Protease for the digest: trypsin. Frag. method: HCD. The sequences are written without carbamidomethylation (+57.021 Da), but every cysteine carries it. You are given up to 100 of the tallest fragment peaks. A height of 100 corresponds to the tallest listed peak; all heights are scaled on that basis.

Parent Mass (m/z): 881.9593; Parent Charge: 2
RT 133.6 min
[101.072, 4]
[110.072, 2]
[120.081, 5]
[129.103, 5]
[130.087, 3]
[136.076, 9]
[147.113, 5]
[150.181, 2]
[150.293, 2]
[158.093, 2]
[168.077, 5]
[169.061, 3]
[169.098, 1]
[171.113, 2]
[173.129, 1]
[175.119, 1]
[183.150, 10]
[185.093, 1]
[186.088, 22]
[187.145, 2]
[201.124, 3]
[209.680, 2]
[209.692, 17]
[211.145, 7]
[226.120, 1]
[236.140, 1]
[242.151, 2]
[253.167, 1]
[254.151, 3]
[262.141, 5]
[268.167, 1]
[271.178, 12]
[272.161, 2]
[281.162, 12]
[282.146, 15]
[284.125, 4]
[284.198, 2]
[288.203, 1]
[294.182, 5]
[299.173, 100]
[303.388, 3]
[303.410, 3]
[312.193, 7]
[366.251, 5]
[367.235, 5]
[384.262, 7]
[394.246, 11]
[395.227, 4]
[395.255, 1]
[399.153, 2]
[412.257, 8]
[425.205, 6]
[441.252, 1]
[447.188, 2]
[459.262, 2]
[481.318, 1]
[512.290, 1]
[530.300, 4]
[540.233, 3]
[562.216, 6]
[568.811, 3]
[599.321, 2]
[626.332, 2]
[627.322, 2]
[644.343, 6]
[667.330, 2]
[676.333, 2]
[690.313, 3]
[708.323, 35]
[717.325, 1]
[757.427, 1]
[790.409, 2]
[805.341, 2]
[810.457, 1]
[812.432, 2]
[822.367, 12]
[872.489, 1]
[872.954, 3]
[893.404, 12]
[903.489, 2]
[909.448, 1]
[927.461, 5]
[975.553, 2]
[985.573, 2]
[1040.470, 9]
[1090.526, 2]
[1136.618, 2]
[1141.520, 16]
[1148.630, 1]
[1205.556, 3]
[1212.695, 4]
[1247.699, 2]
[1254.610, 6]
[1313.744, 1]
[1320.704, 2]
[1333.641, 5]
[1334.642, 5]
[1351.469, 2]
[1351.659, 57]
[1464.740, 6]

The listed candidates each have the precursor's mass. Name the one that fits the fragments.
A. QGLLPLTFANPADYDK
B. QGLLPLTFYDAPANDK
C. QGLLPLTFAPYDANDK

QGLLPLTFANPADYDK, choice A. Matched ions (b and y): 16 for A, 12 for B and 13 for C.

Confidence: confident
Fragment assignments: 147.113: y1 +K, 262.141: y2 +D, 425.205: y3 +Y, 540.233: y4 +D, 708.323: y6 +PA, 822.367: y7 +N, 893.404: y8 +A, 1040.470: y9 +F, 1141.520: y10 +T, 1254.610: y11 +L, 1351.659: y12 +P, 676.333: y12²⁺, 1464.740: y13 +L, 186.088: b2 +QG, 299.173: b3 +L, 412.257: b4 +L, 129.103: y1-H2O, 130.087: y1-NH3, 690.313: y6-H2O, 805.341: y7-NH3, 1333.641: y12-H2O, 1334.642: y12-NH3, 667.330: y12-H2O²⁺, 168.077: b2-H2O, 169.061: b2-NH3, 281.162: b3-H2O, 282.146: b3-NH3, 394.246: b4-H2O, 395.227: b4-NH3, 1320.704: b13-H2O, 101.072: a1, 158.093: a2, 271.178: a3, 384.262: a4, 872.954: prec-H2O²⁺, 169.098: int PA, 171.113: int GL, 183.150: int LP-CO, 211.145: int LP, 284.125: int PAD, 284.198: int GLL, 294.182: int PLT-H2O, 312.193: int PLT, 447.188: int PADY, 459.262: int PLTF, 530.300: int PLTFA, 562.216: int PADYD, 644.343: int PLTFAN, 120.081: immonium F, 136.076: immonium Y